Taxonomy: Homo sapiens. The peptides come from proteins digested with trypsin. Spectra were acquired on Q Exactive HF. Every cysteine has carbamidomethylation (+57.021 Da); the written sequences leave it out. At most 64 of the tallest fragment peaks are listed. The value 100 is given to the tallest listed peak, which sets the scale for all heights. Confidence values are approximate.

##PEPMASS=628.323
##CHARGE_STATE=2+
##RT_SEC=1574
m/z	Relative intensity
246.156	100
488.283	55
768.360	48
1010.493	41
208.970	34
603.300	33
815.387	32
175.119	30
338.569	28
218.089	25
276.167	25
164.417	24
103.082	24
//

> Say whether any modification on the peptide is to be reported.
Nope.

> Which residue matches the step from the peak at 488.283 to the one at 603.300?
The gap equals 115.017 and corresponds to aspartate (D), which has a residue mass of 115.027.

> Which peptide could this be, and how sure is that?
AVRNPDDLEAR
Estimated probability: 99%

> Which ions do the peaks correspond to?
y1 175.119
y2 246.156
y4 488.283
y5 603.300
b7 768.360
y7 815.387
b9 1010.493

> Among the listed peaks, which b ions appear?
b7 and b9.

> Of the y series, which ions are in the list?
y1, y2, y4, y5 and y7.